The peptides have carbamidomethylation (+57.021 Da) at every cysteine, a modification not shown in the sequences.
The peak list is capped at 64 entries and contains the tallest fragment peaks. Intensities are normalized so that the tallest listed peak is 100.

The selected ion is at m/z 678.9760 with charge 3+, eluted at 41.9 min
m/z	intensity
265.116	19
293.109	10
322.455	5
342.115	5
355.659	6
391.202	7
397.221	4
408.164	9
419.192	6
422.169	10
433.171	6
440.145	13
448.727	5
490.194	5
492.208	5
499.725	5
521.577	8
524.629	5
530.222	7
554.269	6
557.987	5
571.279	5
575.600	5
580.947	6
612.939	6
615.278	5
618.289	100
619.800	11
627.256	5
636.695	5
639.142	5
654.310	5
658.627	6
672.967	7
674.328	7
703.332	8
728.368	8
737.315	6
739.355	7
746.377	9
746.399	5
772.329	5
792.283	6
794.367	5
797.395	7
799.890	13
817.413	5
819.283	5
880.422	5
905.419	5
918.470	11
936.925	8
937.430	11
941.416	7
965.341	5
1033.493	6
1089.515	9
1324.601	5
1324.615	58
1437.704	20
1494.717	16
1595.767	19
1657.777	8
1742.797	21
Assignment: YEM(ox)TGISFGDTAKPVCDK (prob. 99%)
Elemental formula: C87H135N21O31S2
Calculated monoisotopic mass: 2033.9074 Da
Error: -0.6 ppm
Intensity explained: 55%
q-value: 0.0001
Source protein: Complement factor H isoform X1 (LOC113065508, A0A6P6M8J5)
Measured neutral mass: 2033.906 Da
Interpreted peaks:
618.289	y5
1324.615	y12
1742.797	y16
1437.704	y13
1595.767	y15
265.116	a2
1494.717	y14
440.145	b3
918.470	y8
293.109	b2
422.169	y3
746.377	y6
728.368	y6-H2O
739.355	y14-NH3++
672.967	p-H2O+++
419.192	int. M(ox)TGI
1033.493	y9
817.413	y7

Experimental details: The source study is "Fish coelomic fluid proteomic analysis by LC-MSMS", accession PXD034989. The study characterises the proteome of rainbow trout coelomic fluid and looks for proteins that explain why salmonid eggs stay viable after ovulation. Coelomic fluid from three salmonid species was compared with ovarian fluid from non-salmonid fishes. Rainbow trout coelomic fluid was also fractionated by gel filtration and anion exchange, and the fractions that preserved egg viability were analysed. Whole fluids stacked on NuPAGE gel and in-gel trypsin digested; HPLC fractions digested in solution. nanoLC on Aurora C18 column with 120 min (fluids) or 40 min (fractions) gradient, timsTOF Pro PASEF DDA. The digesting enzyme was trypsin. Spectra were acquired on timsTOF Pro.